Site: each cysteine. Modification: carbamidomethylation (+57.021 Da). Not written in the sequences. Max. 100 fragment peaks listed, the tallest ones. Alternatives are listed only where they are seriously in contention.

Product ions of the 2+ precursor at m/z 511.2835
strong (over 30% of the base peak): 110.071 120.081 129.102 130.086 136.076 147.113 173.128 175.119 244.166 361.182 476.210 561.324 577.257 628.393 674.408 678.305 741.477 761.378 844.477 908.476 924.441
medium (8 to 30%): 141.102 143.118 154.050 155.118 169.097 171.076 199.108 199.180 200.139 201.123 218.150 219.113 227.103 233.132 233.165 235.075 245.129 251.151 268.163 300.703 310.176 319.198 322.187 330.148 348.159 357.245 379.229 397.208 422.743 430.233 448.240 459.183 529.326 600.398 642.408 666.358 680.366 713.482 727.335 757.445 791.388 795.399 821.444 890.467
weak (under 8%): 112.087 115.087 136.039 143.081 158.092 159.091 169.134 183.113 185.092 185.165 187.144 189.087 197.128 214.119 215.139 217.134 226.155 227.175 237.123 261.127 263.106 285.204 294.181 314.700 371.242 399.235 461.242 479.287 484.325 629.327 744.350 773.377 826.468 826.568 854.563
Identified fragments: y1+ +K 147.113 | y2+ +A 218.150 | y3+ +T 319.198 | y4+ +E 448.240 | y5+ +L 561.324 | y6+ +L 674.408 | y7+ +M[+15.9949] 821.444 | y8+ +S 908.476 | b2+ +IS 201.123 | b3+ +M[+15.9949] 348.159 | b4+ +L 461.242 | y1-H2O+ 129.102 | y1-NH3+ 130.086 | y2-H2O+ 200.139 | y4-H2O+ 430.233 | y7-CH4SO+ 757.445 | y8-CH4SO+ 844.477 | y8-H2O+ 890.467 | b2-H2O+ 183.113 | b3-H2O+ 330.148 | a2+ 173.128 | parent-CH4SO++ 479.287
Suggested sequence: ISM[+15.9949]LLETAK
Assignment confidence: confident, 99%
Elemental formula: C44H80N10O15S
Bond coverage: 8 of 8
Protein: CoA ester lyase (GQ588_06385, A0A857DIJ0)
Protein positions: 124-132
Taxon: Dehalobacter restrictus
Observed mass: 1020.552 Da
Order not shown by the fragments: none

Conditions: Proteolysis was carried out with trypsin. Fragmentation was carried out by HCD, with Orbitrap Exploris 480 as the instrument.